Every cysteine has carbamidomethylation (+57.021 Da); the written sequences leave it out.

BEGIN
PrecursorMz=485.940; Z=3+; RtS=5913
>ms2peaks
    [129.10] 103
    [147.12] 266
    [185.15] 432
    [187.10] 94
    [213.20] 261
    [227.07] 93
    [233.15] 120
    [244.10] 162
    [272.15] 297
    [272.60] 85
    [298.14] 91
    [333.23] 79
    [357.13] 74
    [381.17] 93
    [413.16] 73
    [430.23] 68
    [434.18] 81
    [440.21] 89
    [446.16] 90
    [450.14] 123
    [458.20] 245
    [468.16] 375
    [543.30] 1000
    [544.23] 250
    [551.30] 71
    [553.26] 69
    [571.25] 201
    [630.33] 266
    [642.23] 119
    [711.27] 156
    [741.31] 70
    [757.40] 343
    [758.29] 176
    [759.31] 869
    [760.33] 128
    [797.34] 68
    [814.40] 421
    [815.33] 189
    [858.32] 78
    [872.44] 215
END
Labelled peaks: 129.10: y1-18, 147.12: y1, 227.07: b2-17, 244.10: b2, 272.15: y5^2, 333.23: y3, 430.23: a4, 434.18: y8-18^2, 440.21: b4-18, 446.16: y4, 458.20: b4, 543.30: y5, 544.23: y5 13C, 571.25: b5, 642.23: y6, 757.40: y7, 758.29: y7 13C, 797.34: b7-17, 814.40: b7, 815.33: b7 13C
ID: DKTLLQDVPLGEK - very strong
PTMs: none | Elemental formula: C64H110N16O22 | Calculated mass: 1454.7981 Da | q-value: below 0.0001 | From protein: Lysine-specific histone demethylase 1B (Kdm1b, Q8CIG3) | Residues: 506-518 | Organism: Mus musculus | Observed mass: 1454.798 Da | Order not shown by the fragments: D1-K2, T3-L4, G11-E12

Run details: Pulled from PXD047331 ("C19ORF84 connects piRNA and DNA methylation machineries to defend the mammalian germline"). The sample is from Mus musculus. The proteins underwent trypsin digestion. Fragmentation: HCD; instrument: Orbitrap Fusion Lumos. The fragment scans are low resolution (about ±0.5 m/z).